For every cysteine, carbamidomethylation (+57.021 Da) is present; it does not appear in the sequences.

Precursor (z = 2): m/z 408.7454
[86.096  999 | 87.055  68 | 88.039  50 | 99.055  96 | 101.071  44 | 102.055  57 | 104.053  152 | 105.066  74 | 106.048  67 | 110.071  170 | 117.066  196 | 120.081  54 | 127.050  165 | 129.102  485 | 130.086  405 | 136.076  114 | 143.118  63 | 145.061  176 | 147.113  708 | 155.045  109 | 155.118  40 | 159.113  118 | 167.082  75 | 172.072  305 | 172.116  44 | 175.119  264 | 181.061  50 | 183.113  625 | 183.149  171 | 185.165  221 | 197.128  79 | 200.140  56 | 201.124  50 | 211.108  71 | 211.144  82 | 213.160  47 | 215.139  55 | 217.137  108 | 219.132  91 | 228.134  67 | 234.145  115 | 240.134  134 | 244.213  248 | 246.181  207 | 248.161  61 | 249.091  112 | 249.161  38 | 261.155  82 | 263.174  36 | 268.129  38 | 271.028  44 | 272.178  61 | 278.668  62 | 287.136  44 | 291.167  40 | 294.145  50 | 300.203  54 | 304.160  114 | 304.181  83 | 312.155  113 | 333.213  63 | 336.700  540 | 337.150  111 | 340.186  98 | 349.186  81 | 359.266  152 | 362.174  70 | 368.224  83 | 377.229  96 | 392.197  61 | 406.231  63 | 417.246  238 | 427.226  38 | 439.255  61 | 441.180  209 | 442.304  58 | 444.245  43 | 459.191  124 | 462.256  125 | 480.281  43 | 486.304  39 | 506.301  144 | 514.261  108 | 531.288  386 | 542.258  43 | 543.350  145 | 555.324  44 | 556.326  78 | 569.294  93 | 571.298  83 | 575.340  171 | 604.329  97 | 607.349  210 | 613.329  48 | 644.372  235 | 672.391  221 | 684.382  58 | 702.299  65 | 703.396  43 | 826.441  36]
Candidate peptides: {"LVETLNK": "80%"}
Measured neutral mass: 815.476 Da
Ion assignments: 86.096 [Imm-L/I]; 87.055 [Imm-N]; 102.055 [Imm-E]; 129.102 [y1-H2O]; 130.086 [y1-NH3]; 147.113 [y1]; 185.165 [a2]; 213.160 [b2]; 261.155 [y2]; 604.329 [y5]; 703.396 [y6]
Likely interfering peptide: GSPLEVSK, charge 2, m/z 408.73; its peaks: 145.061 [b2]; 234.145 [y2]; 333.213 [y3]; 462.256 [y4]; 575.340 [y5]; 672.391 [y6]

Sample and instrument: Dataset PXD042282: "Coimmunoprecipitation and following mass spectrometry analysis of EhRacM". Organism of origin: Entamoeba histolytica HM-1:IMSS. Conditions of this sample: strain: HM-1:IMSS; material: trophozoites; genotype: empty vector (pEhEx-HA mock); treatment: DSP crosslinking; medium: BIS medium; extract: anti-HA co-immunoprecipitation eluate. Enzymatic digestion was performed using trypsin. The instrument in this experiment was Orbitrap Fusion Lumos.